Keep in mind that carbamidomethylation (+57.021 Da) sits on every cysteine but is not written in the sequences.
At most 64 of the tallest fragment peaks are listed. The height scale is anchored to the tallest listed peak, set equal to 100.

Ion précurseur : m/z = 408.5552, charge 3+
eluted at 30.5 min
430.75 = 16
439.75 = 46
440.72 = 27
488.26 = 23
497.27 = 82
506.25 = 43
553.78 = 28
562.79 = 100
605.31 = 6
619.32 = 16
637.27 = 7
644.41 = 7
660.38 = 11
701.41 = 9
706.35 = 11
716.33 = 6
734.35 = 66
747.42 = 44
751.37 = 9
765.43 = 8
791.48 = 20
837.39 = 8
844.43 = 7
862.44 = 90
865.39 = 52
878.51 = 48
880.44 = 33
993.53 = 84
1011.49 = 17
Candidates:
#1 VMDSFRVEKI - 99%
Modified residues: none | Calculated mass: 1222.6380 Da | Mass error: +4.7 ppm | Matched intensity: 49% | Protein: PsbP domain-containing protein 1, chloroplastic (PPD1, O23403) | Residues: 278-287 | Measured neutral mass: 1222.644 Da | Order not shown by the fragments: R6-I10
Identified fragments:
  644.41 y5
  791.48 y6
  878.51 y7
  439.75 y7++
  993.53 y8
  497.27 y8++
  562.79 y9++
  430.75 y7-H2O++
  488.26 y8-H2O++
  553.78 y9-H2O++

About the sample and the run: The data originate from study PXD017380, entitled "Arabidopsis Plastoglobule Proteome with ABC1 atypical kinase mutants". The sample is from Arabidopsis thaliana. Recorded for this sample: strain: Col-0; time: 2.5 weeks growth; medium: soil, 16 hour photoperiod. Cleaved with trypsin. The experiment used Q Exactive as its mass spectrometer.